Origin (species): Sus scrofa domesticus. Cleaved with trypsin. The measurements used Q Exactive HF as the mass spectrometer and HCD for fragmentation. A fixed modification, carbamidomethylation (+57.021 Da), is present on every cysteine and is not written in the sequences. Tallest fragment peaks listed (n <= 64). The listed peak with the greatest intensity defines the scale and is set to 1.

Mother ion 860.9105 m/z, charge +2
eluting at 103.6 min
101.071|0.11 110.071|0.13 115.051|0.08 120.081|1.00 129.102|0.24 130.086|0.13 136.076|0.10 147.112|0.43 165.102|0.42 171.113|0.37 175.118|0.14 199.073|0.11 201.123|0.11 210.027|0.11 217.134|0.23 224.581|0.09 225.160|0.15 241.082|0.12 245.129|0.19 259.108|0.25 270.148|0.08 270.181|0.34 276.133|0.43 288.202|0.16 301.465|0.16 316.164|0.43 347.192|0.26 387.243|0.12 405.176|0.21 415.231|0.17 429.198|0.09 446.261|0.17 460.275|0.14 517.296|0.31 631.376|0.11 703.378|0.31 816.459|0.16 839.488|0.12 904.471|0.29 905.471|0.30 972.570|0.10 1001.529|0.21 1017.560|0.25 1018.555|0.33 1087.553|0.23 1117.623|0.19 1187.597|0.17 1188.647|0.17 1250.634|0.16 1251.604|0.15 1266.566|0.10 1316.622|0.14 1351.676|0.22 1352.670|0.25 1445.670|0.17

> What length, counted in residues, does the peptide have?
It has 15 residues.

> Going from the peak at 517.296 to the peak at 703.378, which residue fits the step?
With a residue mass of 186.079, tryptophan (W) matches the gap of 186.082.

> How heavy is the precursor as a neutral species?
1719.806 Da, obtained as 2 × (m/z − 1.00728).

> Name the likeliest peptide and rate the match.
FQEEGEGQIWGLAEK
How sure: 99%

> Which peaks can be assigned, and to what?
immonium F: 120.081
b2: 276.133
y1: 147.112
y6: 703.378
y5: 517.296
y3: 347.192
b2-NH3: 259.108
y1-H2O: 129.102
b3: 405.176
y9: 1001.529
y11: 1187.597
b13: 1445.670
y7: 816.459
y4: 460.275
y1-NH3: 130.086
immonium Q: 101.071

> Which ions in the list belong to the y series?
y1, y3, y4, y5, y6, y7, y9 and y11.

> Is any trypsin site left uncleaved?
Count: 0.